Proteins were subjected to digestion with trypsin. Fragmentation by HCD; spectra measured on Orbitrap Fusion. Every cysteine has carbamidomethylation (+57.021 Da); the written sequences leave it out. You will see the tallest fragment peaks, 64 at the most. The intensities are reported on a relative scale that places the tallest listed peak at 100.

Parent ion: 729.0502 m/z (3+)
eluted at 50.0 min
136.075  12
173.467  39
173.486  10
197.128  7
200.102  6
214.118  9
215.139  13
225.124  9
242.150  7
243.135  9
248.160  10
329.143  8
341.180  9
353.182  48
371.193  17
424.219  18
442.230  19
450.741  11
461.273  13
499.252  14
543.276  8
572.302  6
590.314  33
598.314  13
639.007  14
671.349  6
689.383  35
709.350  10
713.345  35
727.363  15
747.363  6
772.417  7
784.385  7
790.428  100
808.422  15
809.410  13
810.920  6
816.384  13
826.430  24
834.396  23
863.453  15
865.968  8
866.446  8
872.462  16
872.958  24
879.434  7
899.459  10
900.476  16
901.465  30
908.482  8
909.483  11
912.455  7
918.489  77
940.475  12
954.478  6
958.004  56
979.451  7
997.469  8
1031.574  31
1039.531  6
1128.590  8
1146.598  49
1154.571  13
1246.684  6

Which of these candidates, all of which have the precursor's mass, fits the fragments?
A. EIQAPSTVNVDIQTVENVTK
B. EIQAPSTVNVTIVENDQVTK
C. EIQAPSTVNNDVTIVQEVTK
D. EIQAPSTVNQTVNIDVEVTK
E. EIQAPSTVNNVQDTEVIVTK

A, EIQAPSTVNVDIQTVENVTK.

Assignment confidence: 99%
Assignments:
* 248.160 = y2
* 461.273 = y4
* 590.314 = y5
* 689.383 = y6
* 790.428 = y7
* 918.489 = y8
* 1031.574 = y9
* 1146.598 = y10
* 872.462 = y16++
* 243.135 = b2
* 371.193 = b3
* 442.230 = b4
* 727.363 = b7
* 826.430 = b8
* 940.475 = b9
* 1154.571 = b11
* 572.302 = y5-H2O
* 772.417 = y7-H2O
* 900.476 = y8-H2O
* 901.465 = y8-NH3
* 450.741 = y8-H2O++
* 1128.590 = y10-H2O
* 671.349 = y12-H2O++
* 863.453 = y16-H2O++
* 899.459 = y17-NH3++
* 225.124 = b2-H2O
* 353.182 = b3-H2O
* 424.219 = b4-H2O
* 709.350 = b7-H2O
* 808.422 = b8-H2O
* 809.410 = b8-NH3
* 215.139 = a2
* 200.102 = int QA
* 214.118 = int VN
* 242.150 = int IQ
* 329.143 = int NVD
* 499.252 = int PSTVN
* 872.958 = y16++ M+1